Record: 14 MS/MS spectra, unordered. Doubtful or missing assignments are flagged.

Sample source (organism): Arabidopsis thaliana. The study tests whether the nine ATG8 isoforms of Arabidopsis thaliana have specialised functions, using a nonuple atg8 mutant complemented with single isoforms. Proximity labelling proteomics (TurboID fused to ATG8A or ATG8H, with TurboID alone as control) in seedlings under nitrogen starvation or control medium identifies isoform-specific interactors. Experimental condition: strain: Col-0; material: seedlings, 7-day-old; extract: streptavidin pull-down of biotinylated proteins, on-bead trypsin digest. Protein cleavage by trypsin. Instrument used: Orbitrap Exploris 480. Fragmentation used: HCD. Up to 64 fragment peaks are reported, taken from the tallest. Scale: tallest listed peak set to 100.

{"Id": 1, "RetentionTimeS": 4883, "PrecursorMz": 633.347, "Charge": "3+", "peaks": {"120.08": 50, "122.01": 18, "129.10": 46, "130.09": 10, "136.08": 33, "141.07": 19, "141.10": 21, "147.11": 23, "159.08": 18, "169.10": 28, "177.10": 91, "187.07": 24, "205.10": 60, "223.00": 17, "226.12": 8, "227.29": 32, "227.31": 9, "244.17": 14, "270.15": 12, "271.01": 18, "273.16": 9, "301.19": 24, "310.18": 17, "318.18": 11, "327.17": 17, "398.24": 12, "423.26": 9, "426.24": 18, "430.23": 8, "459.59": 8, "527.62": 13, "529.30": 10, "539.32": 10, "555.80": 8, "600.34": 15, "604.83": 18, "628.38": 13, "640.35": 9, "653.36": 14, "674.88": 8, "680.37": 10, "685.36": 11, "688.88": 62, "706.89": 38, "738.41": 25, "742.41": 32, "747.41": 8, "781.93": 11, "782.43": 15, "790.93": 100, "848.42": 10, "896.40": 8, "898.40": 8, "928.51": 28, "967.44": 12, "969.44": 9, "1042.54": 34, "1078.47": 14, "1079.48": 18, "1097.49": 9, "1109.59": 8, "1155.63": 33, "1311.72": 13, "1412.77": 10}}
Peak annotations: 628.38 is y6, 928.51 is y8 +HY, 1042.54 is y9 +N, 1155.63 is y10 +L, 1311.72 is y12 +GV, 1412.77 is y13 +T, 706.89 is y13++, 742.41 is y14++ +A, 790.93 is y15++ +P, 527.62 is y15+++, 205.10 is b2 +GF, 318.18 is b3 +L, 781.93 is y15-H2O++, 782.43 is y15-NH3++, 177.10 is a2, 141.07 is internal TG-H2O, 141.10 is internal PA-CO, 159.08 is internal TG, 169.10 is internal PA, 270.15 is internal PAT, 327.17 is internal PATG, 426.24 is internal PATGV, 539.32 is internal PATGVL, 120.08 is immonium F, 136.08 is immonium Y
Sequence: GFLPATGVLNHYRPVAVS (0.99)
Modified residues: none
Cleavage: one end was not made by the enzyme

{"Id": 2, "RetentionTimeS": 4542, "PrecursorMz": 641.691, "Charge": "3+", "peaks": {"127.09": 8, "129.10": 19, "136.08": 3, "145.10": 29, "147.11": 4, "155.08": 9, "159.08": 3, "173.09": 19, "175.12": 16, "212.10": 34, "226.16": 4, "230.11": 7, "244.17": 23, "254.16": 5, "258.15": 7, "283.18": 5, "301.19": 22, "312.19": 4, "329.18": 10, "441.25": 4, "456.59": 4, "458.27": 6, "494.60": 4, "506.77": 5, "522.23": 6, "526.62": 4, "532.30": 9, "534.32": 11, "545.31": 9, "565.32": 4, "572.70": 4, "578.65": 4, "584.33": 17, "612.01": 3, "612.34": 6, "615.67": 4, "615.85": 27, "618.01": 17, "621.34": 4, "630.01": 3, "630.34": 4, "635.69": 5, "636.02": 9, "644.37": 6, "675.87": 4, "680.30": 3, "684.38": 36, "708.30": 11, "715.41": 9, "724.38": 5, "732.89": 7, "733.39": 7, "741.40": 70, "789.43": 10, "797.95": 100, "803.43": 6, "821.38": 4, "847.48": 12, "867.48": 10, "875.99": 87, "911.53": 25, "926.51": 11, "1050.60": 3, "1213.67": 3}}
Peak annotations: 175.12 is y1 +R, 458.27 is y4 +PSV, 545.31 is y5 +S, 644.37 is y6 +V, 715.41 is y7 +A, 911.53 is y9 +PV, 534.32 is y10++ +R, 615.85 is y11++ +Y, 684.38 is y12++ +H, 741.40 is y13++ +N, 797.95 is y14++ +L, 847.48 is y15++ +V, 565.32 is y15+++, 875.99 is y16++ +G, 584.33 is y16+++, 926.51 is y17++ +T, 618.01 is y17+++, 173.09 is b2 +AT, 230.11 is b3 +G, 329.18 is b4 +V, 506.77 is b9++, 733.39 is b14++, 441.25 is y4-NH3, 1050.60 is y10-NH3, 1213.67 is y11-NH3, 675.87 is y12-NH3++, 732.89 is y13-NH3++, 789.43 is y14-NH3++, 867.48 is y16-NH3++, 155.08 is b2-H2O, 212.10 is b3-H2O, 145.10 is a2, 301.19 is a4, 635.69 is precursor-H2O+++, 636.02 is precursor-NH3+++, 159.08 is internal TG, 254.16 is internal RP, 258.15 is internal TGV, 136.08 is immonium Y
Sequence: ATGVLNHYRPVAVSPSVR (0.99)
Modified residues: none
Cleavage: one end was not made by the enzyme

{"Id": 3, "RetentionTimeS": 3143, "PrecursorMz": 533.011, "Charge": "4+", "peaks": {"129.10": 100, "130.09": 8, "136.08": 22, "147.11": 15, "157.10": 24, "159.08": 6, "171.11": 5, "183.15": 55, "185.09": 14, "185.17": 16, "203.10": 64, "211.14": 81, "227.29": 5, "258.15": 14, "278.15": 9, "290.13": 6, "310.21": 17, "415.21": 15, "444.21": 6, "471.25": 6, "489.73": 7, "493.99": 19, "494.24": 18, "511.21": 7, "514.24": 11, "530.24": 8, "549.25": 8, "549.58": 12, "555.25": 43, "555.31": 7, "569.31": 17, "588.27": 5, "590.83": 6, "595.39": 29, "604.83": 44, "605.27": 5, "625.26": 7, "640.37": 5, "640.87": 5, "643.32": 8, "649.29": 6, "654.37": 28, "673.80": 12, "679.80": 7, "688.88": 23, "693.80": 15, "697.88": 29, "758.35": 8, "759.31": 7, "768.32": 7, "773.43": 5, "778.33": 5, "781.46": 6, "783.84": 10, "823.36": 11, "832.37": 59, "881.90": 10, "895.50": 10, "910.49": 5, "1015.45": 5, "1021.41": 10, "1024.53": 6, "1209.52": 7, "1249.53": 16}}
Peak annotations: 147.11 is y1 +K, 278.15 is y2 +M, 415.21 is y3 +H, 530.24 is y4 +D, 643.32 is y5 +I, 758.35 is y6 +D, 1015.45 is y8 +EQ, 605.27 is y10++ +GH, 673.80 is y11++ +H, 783.84 is y13++ +GY, 832.37 is y14++ +P, 555.25 is y14+++, 881.90 is y15++ +V, 588.27 is y15+++, 493.99 is y17++++ +PL, 157.10 is b2 +GV, 130.09 is y1-NH3, 823.36 is y14-H2O++, 129.10 is a2, 310.21 is internal VPL, 649.29 is internal PGYHGH, 136.08 is immonium Y, 494.24 is y17++++ iso1
Sequence: GVPLVPGYHGHEQDIDHMK (0.99)
Modified residues: none
Cleavage: one end was not made by the enzyme

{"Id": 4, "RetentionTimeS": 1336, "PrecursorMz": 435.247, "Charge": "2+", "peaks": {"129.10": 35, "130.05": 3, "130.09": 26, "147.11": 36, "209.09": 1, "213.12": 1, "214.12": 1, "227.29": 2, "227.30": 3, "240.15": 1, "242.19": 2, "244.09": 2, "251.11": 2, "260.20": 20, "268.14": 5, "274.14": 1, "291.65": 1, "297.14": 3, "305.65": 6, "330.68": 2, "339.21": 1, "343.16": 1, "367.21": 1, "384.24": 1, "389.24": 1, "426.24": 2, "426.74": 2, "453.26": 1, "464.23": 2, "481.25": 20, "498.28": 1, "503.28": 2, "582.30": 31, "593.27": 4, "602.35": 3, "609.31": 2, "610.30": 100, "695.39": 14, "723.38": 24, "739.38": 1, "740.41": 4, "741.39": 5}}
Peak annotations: 147.11 is y1 +K, 260.20 is y2 +L, 389.24 is y3 +E, 503.28 is y4 +N, 602.35 is y5 +V, 268.14 is b2 +(-18.01)-ER, 367.21 is b3 +V, 481.25 is b4 +N, 610.30 is b5 +E, 305.65 is b5++, 723.38 is b6 +L, 129.10 is y1-H2O, 130.09 is y1-NH3, 242.19 is y2-H2O, 251.11 is b2-NH3, 464.23 is b4-NH3, 593.27 is b5-NH3, 297.14 is b5-NH3++, 240.15 is a2, 339.21 is a3, 453.26 is a4, 582.30 is a5, 695.39 is a6, 426.24 is precursor-H2O++, 426.74 is precursor-NH3++, 214.12 is internal VN, 244.09 is internal NE, 343.16 is internal VNE
Sequence: (-18.01)-ERVNELK (0.65)

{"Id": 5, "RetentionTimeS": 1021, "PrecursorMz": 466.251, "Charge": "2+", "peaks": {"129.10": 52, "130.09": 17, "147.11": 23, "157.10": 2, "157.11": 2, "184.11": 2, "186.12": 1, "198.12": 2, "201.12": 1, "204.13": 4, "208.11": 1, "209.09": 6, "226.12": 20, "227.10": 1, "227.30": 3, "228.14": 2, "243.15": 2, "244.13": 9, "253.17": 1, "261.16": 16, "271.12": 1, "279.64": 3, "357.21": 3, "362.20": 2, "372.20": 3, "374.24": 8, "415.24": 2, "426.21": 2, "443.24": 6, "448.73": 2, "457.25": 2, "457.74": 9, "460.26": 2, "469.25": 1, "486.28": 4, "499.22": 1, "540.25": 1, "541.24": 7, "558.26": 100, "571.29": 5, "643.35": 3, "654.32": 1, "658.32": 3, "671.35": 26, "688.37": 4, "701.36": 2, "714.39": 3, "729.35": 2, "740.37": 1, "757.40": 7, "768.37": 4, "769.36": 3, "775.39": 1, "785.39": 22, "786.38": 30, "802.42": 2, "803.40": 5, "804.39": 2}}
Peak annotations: 147.11 is y1 +K, 261.16 is y2 +N, 374.24 is y3 +I, 775.39 is y7, 372.20 is b3 +RSQ, 443.24 is b4 +A, 558.26 is b5 +D, 279.64 is b5++, 671.35 is b6 +I, 785.39 is b7 +N, 129.10 is y1-H2O, 130.09 is y1-NH3, 243.15 is y2-H2O, 244.13 is y2-NH3, 357.21 is y3-NH3, 426.21 is b4-NH3, 540.25 is b5-H2O, 541.24 is b5-NH3, 271.12 is b5-NH3++, 654.32 is b6-NH3, 768.37 is b7-NH3, 415.24 is a4, 643.35 is a6, 757.40 is a7, 457.25 is precursor-H2O++, 457.74 is precursor-NH3++, 228.14 is internal IN
Sequence: RSQADINK (0.99)
Modified residues: none
Cleavage: one end was not made by the enzyme

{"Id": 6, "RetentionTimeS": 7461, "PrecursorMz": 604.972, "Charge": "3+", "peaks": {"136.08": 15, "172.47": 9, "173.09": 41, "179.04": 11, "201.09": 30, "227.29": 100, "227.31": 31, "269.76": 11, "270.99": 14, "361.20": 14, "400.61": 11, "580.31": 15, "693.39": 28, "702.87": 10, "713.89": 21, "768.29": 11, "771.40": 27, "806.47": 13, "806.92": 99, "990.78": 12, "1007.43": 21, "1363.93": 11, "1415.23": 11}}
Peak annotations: 580.31 is y4, 693.39 is y5 +L, 806.47 is y6 +I, 713.89 is y11++, 771.40 is y12++ +D, 806.92 is y13++ +A, 201.09 is b2 +AE, 1007.43 is b9, 173.09 is a2, 136.08 is immonium Y
Sequence: AEADEEVLQILELYR and a sodium ion in place of a proton (+21.982 Da), position not fixed by the fragments (0.40)

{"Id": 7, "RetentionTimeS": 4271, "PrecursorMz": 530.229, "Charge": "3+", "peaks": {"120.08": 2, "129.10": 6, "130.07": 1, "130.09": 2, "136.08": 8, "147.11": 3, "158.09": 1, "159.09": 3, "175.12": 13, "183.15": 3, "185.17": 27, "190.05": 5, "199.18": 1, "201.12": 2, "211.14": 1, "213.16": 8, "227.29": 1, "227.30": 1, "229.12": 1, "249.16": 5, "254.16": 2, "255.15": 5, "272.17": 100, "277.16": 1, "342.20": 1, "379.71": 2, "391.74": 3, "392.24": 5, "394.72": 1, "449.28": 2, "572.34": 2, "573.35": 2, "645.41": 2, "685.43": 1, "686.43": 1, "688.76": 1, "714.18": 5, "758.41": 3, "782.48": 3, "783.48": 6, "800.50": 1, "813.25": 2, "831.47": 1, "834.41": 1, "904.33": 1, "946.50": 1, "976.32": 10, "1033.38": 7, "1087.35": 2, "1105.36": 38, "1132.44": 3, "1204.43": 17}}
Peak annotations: 175.12 is y1 +R, 272.17 is y2 +P, 688.76 is y11++, 213.16 is b2 +IV, 342.20 is b3 +E, 158.09 is y1-NH3, 254.16 is y2-H2O, 255.15 is y2-NH3, 834.41 is b7-H2O, 185.17 is a2, 201.12 is internal VE-CO, 229.12 is internal VE, 714.18 is internal PE(+21.98)NSC(+45.99)D, 136.08 is immonium Y
Sequence: IVEYVPENSC(+45.99)DPR with a sodium ion in place of a proton (+21.982 Da) (unlocalised) (0.35)

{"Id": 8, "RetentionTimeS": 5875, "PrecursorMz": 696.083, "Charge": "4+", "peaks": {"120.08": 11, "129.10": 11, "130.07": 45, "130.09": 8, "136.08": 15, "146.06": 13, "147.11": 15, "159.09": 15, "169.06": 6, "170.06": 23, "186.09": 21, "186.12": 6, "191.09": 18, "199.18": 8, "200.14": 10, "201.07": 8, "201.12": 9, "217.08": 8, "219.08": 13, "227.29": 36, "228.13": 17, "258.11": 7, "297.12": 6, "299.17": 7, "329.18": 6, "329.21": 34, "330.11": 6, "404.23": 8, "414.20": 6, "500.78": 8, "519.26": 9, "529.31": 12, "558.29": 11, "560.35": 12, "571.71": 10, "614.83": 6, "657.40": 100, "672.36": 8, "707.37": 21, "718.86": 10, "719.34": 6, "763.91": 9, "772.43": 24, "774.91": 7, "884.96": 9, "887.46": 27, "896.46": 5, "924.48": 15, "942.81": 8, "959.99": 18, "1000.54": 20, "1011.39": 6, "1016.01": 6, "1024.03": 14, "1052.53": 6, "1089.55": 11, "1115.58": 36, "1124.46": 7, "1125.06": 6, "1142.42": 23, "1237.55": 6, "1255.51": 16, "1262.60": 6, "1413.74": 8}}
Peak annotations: 147.11 is y1 +K, 560.35 is y5, 657.40 is y6 +P, 329.21 is y6++, 772.43 is y7 +D, 887.46 is y8 +D, 1000.54 is y9 +L, 500.78 is y9++, 1115.58 is y10 +D, 558.29 is y10++, 614.83 is y11++ +L, 1413.74 is y13 +AN, 707.37 is y13++, 763.91 is y14++ +I, 924.48 is y17++ +GE(+21.98)L, 959.99 is y18++ +A, 1024.03 is y19++ +Q, 1089.55 is y20++ +M, 1125.06 is y21++ +A, 219.08 is b2 +MS, 1142.42 is b11, 1255.51 is b12 +L, 129.10 is y1-H2O, 130.09 is y1-NH3, 201.07 is b2-H2O, 330.11 is b3-H2O, 191.09 is a2, 186.09 is internal GQ, 200.14 is internal NL-CO, 217.08 is internal SE, 228.13 is internal NL, 299.17 is internal IAN, 414.20 is internal ANLD
Sequence: MSEGQAMQAGELIANLDLDDPSAVRK plus a sodium ion in place of a proton (+21.982 Da), site not determined (0.90)

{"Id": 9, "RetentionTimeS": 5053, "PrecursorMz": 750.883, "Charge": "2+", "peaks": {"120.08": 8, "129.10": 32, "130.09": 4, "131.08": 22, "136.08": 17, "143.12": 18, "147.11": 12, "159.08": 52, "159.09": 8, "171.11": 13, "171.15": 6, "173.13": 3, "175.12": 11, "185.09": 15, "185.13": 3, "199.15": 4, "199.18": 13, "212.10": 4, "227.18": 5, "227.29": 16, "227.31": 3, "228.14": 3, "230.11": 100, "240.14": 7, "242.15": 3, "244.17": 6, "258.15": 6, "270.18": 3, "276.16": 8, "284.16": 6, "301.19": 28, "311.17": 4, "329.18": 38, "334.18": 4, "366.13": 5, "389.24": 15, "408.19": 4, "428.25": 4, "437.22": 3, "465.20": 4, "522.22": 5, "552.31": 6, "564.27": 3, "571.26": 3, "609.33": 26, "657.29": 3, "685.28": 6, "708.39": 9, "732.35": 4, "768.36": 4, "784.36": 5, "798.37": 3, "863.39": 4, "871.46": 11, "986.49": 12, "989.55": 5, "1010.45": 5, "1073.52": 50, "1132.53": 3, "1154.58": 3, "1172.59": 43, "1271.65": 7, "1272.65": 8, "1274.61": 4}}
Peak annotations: 147.11 is y1 +K, 276.16 is y2 +E, 389.24 is y3 +L, 552.31 is y4 +Y, 609.33 is y5 +G, 708.39 is y6 +V, 871.46 is y7 +Y, 986.49 is y8 +D, 1073.52 is y9 +S, 1172.59 is y10 +V, 1271.65 is y11 +V, 159.08 is b2 +SA, 230.11 is b3 +A, 329.18 is b4 +V, 428.25 is b5 +V, 129.10 is y1-H2O, 130.09 is y1-NH3, 258.15 is y2-H2O, 1154.58 is y10-H2O, 212.10 is b3-H2O, 311.17 is b4-H2O, 131.08 is a2, 301.19 is a4, 143.12 is internal AV-CO, 171.11 is internal AV, 171.15 is internal VV-CO, 199.15 is internal VV, 242.15 is internal AAV, 270.18 is internal AVV, 334.18 is internal GYL, 366.13 is internal SDY, 465.20 is internal VSDY, 136.08 is immonium Y, 1272.65 is y11 iso1
Sequence: SAAVVSDYVGYLEK (0.99)
Modified residues: none
Cleavage: one end was not made by the enzyme

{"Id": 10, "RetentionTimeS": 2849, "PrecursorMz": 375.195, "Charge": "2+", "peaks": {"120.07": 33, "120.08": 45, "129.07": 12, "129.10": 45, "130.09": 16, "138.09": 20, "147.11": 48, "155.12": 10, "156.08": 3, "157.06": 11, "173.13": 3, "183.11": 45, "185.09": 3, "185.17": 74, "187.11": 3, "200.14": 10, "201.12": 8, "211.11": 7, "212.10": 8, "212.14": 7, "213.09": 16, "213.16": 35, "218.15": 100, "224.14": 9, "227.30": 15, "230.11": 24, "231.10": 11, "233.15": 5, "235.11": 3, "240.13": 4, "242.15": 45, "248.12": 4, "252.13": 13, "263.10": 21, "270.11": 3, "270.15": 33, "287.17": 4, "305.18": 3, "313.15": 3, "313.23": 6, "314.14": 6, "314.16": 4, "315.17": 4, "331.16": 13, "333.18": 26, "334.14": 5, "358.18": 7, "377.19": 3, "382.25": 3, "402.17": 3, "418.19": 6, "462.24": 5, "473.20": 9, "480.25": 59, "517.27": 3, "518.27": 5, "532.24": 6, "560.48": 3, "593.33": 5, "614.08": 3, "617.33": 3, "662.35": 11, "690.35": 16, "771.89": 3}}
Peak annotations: 147.11 is y1 +K, 218.15 is y2 +A, 333.18 is y3 +D, 480.25 is y4 +F, 593.33 is y5 +I, 662.35 is y6 +S(-18.01), 157.06 is b2 +SS(-18.01), 270.15 is b3 +I, 532.24 is b5 +FD, 129.10 is y1-H2O, 130.09 is y1-NH3, 200.14 is y2-H2O, 201.12 is y2-NH3, 315.17 is y3-H2O, 462.24 is y4-H2O, 252.13 is b3-H2O, 129.07 is a2, 242.15 is a3, 155.12 is internal S(-18.01)I-CO, 183.11 is internal S(-18.01)I, 235.11 is internal FD-CO, 263.10 is internal FD, 334.14 is internal FDA, 120.08 is immonium F
Sequence: SS(-18.01)IFDAK (0.65); else S(-18.01)SIFDAK (0.25)

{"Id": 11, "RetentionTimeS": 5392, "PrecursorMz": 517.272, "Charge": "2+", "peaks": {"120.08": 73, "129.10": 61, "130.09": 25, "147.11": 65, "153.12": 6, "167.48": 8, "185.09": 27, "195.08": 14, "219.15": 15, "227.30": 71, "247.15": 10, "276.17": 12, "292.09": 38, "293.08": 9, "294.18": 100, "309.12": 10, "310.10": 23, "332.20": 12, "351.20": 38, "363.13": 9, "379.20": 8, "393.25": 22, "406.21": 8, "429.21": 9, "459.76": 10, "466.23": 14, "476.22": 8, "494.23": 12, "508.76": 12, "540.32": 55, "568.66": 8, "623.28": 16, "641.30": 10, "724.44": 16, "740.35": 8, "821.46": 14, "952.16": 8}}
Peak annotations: 147.11 is y1 +K, 294.18 is y2 +F, 393.25 is y3 +V, 540.32 is y4 +F, 724.44 is y6 +AI, 821.46 is y7 +N(-17.03), 459.76 is y8++ +P, 310.10 is b3 +DPN(-17.03), 494.23 is b5 +AI, 641.30 is b6 +F, 129.10 is y1-H2O, 130.09 is y1-NH3, 276.17 is y2-H2O, 195.08 is b2-H2O, 292.09 is b3-H2O, 293.08 is b3-NH3, 363.13 is b4-H2O, 476.22 is b5-H2O, 623.28 is b6-H2O, 185.09 is a2, 466.23 is a5, 508.76 is precursor-NH3++, 219.15 is internal FV-CO, 247.15 is internal FV, 332.20 is internal AIF, 379.20 is internal PN(-17.03)AI, 429.21 is internal N(-17.03)AIF, 120.08 is immonium F
Sequence: DPN(-17.03)AIFVFK (0.75)

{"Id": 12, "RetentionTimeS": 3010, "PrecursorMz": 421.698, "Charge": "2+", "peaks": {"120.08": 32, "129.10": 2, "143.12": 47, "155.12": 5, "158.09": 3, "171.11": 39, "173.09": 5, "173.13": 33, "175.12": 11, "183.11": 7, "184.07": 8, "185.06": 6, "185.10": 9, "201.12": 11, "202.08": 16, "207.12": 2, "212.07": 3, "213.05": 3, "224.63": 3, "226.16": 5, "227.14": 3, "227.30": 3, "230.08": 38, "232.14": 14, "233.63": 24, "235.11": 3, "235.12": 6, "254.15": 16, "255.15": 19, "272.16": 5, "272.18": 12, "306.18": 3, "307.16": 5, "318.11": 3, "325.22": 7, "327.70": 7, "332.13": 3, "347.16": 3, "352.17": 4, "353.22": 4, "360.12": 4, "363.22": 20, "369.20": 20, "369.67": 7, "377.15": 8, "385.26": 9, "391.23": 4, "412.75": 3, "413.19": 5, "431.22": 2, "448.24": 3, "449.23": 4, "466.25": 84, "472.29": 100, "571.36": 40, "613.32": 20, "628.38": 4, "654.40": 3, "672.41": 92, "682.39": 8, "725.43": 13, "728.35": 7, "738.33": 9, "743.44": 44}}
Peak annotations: 175.12 is y1 +R, 232.14 is y2 +G, 369.20 is y3 +H, 466.25 is y4 +P, 233.63 is y4++, 613.32 is y5 +F, 307.16 is y5++, 728.35 is y6 +D, 230.08 is b2 +ND, 377.15 is b3 +F, 158.09 is y1-NH3, 352.17 is y3-NH3, 448.24 is y4-H2O, 449.23 is y4-NH3, 212.07 is b2-H2O, 213.05 is b2-NH3, 360.12 is b3-NH3, 202.08 is a2, 413.19 is precursor-NH3++, 120.08 is immonium F
Sequence: NDFPHGR (0.99)
Modified residues: none
Cleavage: one end was not made by the enzyme

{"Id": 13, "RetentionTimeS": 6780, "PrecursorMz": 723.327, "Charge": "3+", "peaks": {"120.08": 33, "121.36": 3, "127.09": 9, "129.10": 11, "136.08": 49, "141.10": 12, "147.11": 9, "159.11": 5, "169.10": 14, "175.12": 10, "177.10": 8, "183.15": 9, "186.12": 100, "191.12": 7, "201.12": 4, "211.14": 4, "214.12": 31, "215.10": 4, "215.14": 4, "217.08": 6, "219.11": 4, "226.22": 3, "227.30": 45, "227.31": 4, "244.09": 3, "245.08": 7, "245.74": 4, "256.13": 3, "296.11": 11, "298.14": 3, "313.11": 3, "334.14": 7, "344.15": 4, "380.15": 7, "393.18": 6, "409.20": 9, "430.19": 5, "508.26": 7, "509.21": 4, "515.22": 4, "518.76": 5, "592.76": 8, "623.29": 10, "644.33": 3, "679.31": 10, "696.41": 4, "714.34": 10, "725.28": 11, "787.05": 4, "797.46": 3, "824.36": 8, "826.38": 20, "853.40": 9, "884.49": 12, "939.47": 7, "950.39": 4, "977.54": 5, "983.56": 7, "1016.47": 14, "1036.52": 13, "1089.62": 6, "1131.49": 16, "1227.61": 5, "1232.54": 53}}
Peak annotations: 147.11 is y1 +K, 393.18 is y3 +MD, 679.31 is y6 +SAQ, 826.38 is y7 +F, 939.47 is y8 +L, 1036.52 is y9 +P, 518.76 is y9++, 215.10 is b2 +VD, 344.15 is b3 +E, 129.10 is y1-H2O, 950.39 is b8-H2O, 120.08 is immonium F, 136.08 is immonium Y
Sequence: VDEFNSEFYPLFSAQMDK via the M+1 peak (0.90)
Modified residues: none

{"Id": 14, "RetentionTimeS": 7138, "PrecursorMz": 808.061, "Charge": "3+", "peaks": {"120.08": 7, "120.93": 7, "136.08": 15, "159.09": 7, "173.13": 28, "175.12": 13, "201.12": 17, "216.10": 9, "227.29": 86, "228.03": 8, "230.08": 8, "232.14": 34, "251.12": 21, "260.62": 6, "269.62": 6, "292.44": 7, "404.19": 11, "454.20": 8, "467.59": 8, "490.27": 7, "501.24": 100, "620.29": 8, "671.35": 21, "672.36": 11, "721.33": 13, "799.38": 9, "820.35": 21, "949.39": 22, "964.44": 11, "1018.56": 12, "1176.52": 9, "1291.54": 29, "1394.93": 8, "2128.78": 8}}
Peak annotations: 175.12 is y1 +R, 232.14 is y2 +G, 404.19 is y4 +GD, 501.24 is y5 +P, 251.12 is y5++, 671.35 is y7 +GI, 820.35 is y8 +C(+45.99), 949.39 is y9 +E, 1176.52 is y12 +GGL, 1291.54 is y13 +N(+0.98), 201.12 is b2 +TV, 1018.56 is b10, 173.13 is a2, 216.10 is internal TN, 230.08 is internal N(+0.98)GG, 136.08 is immonium Y
Sequence: TVGYGLVTNIIN(+0.98)GGLEC(+45.99)GIPGDGR (0.90)
Modified residues: deamidation on N12 and methylthio (MMTS) blocking on C17